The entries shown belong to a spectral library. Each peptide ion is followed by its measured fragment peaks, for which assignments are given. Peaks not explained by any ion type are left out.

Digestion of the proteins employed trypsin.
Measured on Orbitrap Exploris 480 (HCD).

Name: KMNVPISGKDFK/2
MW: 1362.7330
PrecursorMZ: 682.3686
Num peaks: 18
104.053 36 imm(M)
129.102 63 y1-H2O
130.086 9 y1-NH3
147.112 26 y1
294.181 26 y2
345.159 7 internal MNV
409.208 7 y3
445.259 15 a4
456.226 12 b4-NH3
473.254 21 b4
598.318 9 internal PISGKD
618.329 15 y11++
873.479 7 y8-H2O
891.492 100 y8
990.557 8 y9
1070.562 17 b10
1104.604 20 y10
1235.642 16 y11
P(correct): 90%

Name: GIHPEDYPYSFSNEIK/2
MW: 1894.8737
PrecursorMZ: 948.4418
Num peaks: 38
110.071 73 imm(H)
120.080 5 imm(F)
129.102 7 y1-H2O
130.086 5 y1-NH3
147.113 15 y1
235.119 7 internal HP
244.092 4 internal NE
260.196 13 y2
280.176 4 a3
290.160 42 b3-H2O
308.171 100 b3
342.129 4 internal PED
505.192 4 internal PEDY
590.315 7 y5
649.293 9 b6
737.388 4 y6
794.860 9 y13++
795.362 12 y13++ M+1
812.356 13 b7
818.848 6 b14++
819.348 7 b14++ M+1
824.411 7 y7
854.384 12 y14-H2O++
854.885 15 y14-NH3++
863.392 22 y14++
863.890 28 y14++ M+1
939.441 6 p-H2O++
939.937 9 p-NH3++
1072.474 6 b9
1084.530 24 y9
1159.502 4 b10
1247.592 14 y10
1306.575 4 b11
1362.625 6 y11
1491.658 6 y12
1571.695 6 y13-NH3
1588.717 75 y13
1636.697 7 b14
P(correct): 99%

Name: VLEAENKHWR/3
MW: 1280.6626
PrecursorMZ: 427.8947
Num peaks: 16
102.055 5 imm(E)
175.119 4 y1
185.164 100 a2
213.159 38 b2
361.196 6 y2
370.702 3 y5++
435.225 2 y6++
470.740 10 y7++
498.257 8 y3
526.256 12 y8-H2O++
535.260 14 y8++
591.804 15 y9++
626.352 2 y4
740.397 4 y5
869.443 2 y6
940.473 4 y7
P(correct): 99%

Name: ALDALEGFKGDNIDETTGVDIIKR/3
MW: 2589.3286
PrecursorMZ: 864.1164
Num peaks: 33
157.133 100 a2
175.119 54 y1
185.128 55 b2
300.154 100 b3
371.191 88 b4
451.275 29 y8++
456.280 20 a5
458.185 21 internal DNID
484.275 32 b5
501.799 25 y9++
529.379 25 y4
613.317 22 b6
623.832 17 y11++
644.409 44 y5
743.478 24 y6
800.500 100 y7
802.744 21 y22+++
823.418 17 y15++
858.117 22 p-H2O+++
858.445 38 p-NH3+++
901.545 83 y8
989.513 80 y18++
1002.593 58 y9
1045.036 24 y19-H2O++
1045.529 34 y19-NH3++
1054.039 80 y19++
1110.583 46 y20++
1131.634 35 y10
1146.097 23 y21++
1146.600 36 y21++ M+1
1203.611 56 y22++
1231.593 31 b12
1246.661 54 y11
P(correct): 99%

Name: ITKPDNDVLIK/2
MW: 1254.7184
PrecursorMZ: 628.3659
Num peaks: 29
129.102 100 y1-H2O
130.086 6 y1-NH3
147.113 15 y1
187.144 9 a2
212.139 4 internal TK-H2O
215.138 8 b2
230.149 24 internal TK
260.196 7 y2
343.234 2 b3
373.279 3 y3
442.156 4 internal PDND
457.253 5 y8++
472.348 4 y4
512.788 3 y9-NH3++
521.300 28 y9++
541.222 5 internal PDNDV
571.825 8 y10++
619.853 2 p-NH3++
654.308 8 internal PDNDVL
701.423 4 y6
784.384 3 b7
816.445 3 y7
883.453 4 b8
895.486 4 y8-H2O
913.497 87 y8
996.536 6 b9
1041.591 11 y9
1109.624 2 b10
1142.642 3 y10
P(correct): 99%